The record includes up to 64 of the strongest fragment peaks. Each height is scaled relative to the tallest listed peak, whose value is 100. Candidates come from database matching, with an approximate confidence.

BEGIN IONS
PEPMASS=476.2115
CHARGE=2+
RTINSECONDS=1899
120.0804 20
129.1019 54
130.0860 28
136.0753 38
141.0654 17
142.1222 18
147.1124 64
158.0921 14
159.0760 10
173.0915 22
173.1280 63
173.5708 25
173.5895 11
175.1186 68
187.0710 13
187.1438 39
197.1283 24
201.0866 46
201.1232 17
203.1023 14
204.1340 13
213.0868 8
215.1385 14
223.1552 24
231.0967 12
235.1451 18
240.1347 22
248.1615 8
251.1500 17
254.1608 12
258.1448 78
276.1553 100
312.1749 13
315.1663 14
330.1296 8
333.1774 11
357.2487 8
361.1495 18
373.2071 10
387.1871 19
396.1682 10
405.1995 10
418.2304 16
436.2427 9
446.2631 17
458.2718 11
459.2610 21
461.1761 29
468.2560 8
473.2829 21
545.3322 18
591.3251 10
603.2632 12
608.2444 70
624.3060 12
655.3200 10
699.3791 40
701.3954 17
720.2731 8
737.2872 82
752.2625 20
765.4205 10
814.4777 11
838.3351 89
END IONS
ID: ITEFC(mmts)HR
Estimated probability: 0.99
Modifications: methylthio (MMTS) blocking on C5
Formula: C40H62N12O11S2
Monoisotopic mass: 950.4102 Da
Intensity explained: 29%
From protein: Protein disulfide-isomerase (P4hb, P09103)
Location: 341-347
Assignments: y6 838.3351; y5 737.2872; y4 608.2444; y1 175.1186; a2 187.1438; y3 461.1761; b2-18 197.1283; imm(F) 120.0804; y1-17 158.0921; b2 215.1385; y2 312.1749

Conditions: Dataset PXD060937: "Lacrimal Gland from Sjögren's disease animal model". The sample analysed here came from Mus musculus. Experimental condition: material: lacrimal gland; strain: NOR/LtJ (NOD-derived); health: Sjögren's disease model (dry eye); time: 38 weeks of age; extract: urea lysate, S-Trap tryptic digest. Peptides were produced with trypsin as the protease. Tandem mass spectra were obtained on Orbitrap Fusion ETD by means of HCD fragmentation.